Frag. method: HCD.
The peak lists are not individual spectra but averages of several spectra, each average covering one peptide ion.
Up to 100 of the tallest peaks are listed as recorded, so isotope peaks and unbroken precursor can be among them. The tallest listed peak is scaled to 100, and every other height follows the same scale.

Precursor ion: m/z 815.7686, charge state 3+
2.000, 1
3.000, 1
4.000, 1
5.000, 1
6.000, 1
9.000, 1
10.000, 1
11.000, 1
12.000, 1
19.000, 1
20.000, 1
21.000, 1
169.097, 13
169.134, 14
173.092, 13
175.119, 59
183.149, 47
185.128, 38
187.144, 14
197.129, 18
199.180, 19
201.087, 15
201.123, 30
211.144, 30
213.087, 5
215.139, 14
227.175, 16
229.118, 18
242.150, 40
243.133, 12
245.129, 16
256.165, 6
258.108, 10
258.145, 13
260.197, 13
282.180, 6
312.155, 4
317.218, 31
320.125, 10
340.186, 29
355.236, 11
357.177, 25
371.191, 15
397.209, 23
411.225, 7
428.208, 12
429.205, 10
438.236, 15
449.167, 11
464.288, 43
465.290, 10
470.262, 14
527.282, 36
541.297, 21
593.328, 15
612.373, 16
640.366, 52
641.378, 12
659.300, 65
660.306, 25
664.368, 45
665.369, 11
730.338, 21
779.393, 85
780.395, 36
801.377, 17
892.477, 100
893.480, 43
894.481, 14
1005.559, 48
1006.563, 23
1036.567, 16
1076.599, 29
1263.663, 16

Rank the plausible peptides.
ALGLDAVPIEGFDAAILDAEFGLK (0.99)

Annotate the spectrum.
169.134 [int(VP-CO)], 173.092 [int(AE-CO)], 183.149 [int(PI-CO)], 185.128 [b2+], 197.129 [int(VP)], 199.180 [int(IL-CO)], 201.087 [int(AE)], 201.123 [int(LD-CO)], 211.144 [int(PI)], 215.139 [int(IE-CO)], 227.175 [int(IL)], 229.118 [int(LD)], 242.150 [b3+], 243.133 [int(IE)], 256.165 [int(AAI)], 258.108 [int(DAA)], 260.197 [y2+], 317.218 [y3+], 320.125 [int(GFD)], 340.186 [int(PIE)], 355.236 [b4+], 357.177 [int(GLDA)], 371.191 [int(DAAI)], 397.209 [int(PIEG)], 449.167 [int(EGFD)], 464.288 [y4+], 465.290 [y4+ M+1], 470.262 [b5+], 541.297 [b6+], 593.328 [y5+], 612.373 [a7+], 640.366 [b7+], 641.378 [b7+ M+1], 659.300 [int(PIEGFD)], 660.306 [int(PIEGFD) M+1], 664.368 [y6+], 665.369 [y6+ M+1], 779.393 [y7+], 780.395 [y7+ M+1], 892.477 [y8+], 893.480 [y8+ M+1], 894.481 [y8+ M+2], 1005.559 [y9+], 1006.563 [y9+ M+1], 1036.567 [b11+], 1076.599 [y10+]

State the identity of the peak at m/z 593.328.
That peak, m/z 593.328, is y5+: the last 5 residues (EFGLK), charge 1+.

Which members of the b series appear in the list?
b2, b3, b4, b5, b6, b7 and b11.

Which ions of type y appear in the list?
y2, y3, y4, y5, y6, y7, y8, y9 and y10.